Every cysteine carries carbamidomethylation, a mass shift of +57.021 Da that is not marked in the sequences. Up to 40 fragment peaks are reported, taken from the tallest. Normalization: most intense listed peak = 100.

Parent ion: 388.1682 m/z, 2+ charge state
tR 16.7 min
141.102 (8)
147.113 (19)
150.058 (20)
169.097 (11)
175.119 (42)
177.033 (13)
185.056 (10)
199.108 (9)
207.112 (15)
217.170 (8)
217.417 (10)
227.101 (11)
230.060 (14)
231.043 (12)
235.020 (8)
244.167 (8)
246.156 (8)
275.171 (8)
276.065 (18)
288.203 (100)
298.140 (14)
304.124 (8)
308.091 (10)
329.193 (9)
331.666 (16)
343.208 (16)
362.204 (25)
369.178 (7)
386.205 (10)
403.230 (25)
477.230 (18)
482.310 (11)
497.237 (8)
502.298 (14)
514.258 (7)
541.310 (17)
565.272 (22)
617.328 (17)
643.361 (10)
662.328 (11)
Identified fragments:
y1 150.06
b3 298.14
b2 169.10
b5 497.24
a2 141.10
b4 369.18
Putative IDs:
- APEAQEM 0.90
PTMs: none; Calculated monoisotopic mass: 774.3218 Da; Precursor mass error: +0.1 ppm; Share of listed intensity explained: 11%; Cleavages seen: 5 of 6; Taxon: Bos taurus; Precursor neutral mass: 774.322 Da

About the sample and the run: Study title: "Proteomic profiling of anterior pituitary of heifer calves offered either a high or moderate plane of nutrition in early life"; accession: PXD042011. Species: Bos taurus. Sample details: material: anterior pituitary; time: 21 weeks of age. Digested with trypsin. Setup: Q Exactive HF, HCD.